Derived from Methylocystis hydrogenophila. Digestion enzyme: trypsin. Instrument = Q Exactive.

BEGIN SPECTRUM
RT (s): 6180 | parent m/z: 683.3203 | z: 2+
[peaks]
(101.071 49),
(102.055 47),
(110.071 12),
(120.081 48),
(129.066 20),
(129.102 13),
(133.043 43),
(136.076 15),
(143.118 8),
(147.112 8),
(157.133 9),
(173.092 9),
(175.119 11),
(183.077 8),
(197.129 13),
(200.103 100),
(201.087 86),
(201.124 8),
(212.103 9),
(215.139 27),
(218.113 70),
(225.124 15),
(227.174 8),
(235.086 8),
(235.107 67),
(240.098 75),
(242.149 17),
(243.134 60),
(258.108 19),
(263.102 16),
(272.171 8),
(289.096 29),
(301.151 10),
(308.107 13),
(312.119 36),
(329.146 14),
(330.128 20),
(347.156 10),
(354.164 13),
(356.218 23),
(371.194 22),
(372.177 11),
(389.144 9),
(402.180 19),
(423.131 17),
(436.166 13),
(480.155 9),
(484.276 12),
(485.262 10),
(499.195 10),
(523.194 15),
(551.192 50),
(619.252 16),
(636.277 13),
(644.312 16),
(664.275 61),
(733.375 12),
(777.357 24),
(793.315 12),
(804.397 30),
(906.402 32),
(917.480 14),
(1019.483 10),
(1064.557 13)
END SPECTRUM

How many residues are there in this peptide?
It contains 12 residues.

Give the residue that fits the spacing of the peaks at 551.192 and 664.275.
Difference 113.083, in line with leucine or isoleucine (L/I) (residue mass 113.084).

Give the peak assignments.
218.113 = y2, 347.156 = y3, 263.102 = b2, 423.131 = b3, 480.155 = b4, 551.192 = b5, 664.275 = b6, 777.357 = b7, 906.402 = b8, 1019.483 = b9, 200.103 = y2-H2O, 201.087 = y2-NH3, 329.146 = y3-H2O, 330.128 = y3-NH3, 235.107 = a2, 523.194 = a5, 636.277 = a6, 242.149 = int GAL, 289.096 = int C(cam)GA, 354.164 = int ELE-H2O, 356.218 = int LIE, 371.194 = int LEQ, 372.177 = int ELE, 402.180 = int C(cam)GAL, 436.166 = int FC(cam)GA, 485.262 = int IELE, 101.071 = imm(Q), 102.055 = imm(E), 120.081 = imm(F), 133.043 = imm(C(cam))

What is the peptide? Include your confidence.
{"DFC(cam)GALIELEQA": "99%"}